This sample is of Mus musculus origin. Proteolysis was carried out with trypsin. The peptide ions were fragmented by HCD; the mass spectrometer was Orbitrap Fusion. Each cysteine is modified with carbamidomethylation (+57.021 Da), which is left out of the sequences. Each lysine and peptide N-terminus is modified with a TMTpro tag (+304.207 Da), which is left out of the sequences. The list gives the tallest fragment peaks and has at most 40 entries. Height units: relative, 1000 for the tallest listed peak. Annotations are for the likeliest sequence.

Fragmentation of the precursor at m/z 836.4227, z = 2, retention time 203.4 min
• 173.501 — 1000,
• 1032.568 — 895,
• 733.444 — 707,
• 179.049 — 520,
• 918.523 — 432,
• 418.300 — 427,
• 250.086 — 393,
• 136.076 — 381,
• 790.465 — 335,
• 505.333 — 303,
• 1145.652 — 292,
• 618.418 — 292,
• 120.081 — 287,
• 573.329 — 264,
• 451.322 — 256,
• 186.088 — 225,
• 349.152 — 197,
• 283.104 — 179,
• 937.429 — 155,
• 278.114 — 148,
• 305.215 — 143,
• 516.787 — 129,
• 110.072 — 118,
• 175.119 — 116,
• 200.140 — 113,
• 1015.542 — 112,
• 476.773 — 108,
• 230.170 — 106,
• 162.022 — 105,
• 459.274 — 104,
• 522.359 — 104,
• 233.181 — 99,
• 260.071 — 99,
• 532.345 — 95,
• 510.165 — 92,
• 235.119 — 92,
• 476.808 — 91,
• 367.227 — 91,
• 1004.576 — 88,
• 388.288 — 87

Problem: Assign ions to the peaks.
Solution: Imm-Y = 136.076; y1+ = 179.049; internal GQ = 186.088; y2+ = 250.086; internal YN = 278.114; intact tag = 305.215; internal YNA = 349.152; b1+ = 418.300; b2+ = 505.333; y4-NH3+ = 510.165; b3+ = 618.418; b4+ = 733.444; b5+ = 790.465; b6+ = 918.523; a7+ = 1004.576; b7-NH3+ = 1015.542; b7+ = 1032.568; b8+ = 1145.652

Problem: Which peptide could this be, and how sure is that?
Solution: {"LSLDGQNIYNAC": "99%"}

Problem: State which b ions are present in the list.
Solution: b1, b2, b3, b4, b5, b6, b7 and b8.

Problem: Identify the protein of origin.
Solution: Polypyrimidine tract-binding protein 1 (Ptbp1, P17225), residues 238 to 249.